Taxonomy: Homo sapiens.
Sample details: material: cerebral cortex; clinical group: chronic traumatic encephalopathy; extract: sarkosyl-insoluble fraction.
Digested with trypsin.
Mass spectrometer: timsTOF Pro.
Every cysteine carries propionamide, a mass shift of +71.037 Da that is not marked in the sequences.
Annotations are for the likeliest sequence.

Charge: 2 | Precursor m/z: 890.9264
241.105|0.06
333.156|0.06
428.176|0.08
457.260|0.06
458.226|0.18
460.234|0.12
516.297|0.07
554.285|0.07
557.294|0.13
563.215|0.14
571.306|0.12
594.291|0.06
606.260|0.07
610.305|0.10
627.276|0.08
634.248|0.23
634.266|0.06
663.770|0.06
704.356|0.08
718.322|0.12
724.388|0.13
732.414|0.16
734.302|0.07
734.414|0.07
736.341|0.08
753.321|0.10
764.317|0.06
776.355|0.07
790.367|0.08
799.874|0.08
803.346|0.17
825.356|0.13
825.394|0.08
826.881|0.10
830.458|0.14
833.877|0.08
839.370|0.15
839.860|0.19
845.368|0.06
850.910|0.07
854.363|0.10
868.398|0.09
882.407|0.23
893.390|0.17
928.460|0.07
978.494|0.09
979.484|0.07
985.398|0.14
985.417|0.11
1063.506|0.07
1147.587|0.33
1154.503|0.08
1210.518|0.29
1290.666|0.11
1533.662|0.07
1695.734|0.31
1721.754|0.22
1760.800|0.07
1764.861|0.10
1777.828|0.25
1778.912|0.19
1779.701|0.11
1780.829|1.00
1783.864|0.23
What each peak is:
732.414  y6+
1147.587  y10+
563.215  b6+
634.248  b7+
428.176  b5-CH4SO+
627.276  b8-CH4SO+
606.260  a7+
882.407  p-NH3++
1780.829  p+
Possible identities: {"GSEAM(+15.99)AAGLCAGQCILK": 0.60}
Measured neutral mass: 1779.838 Da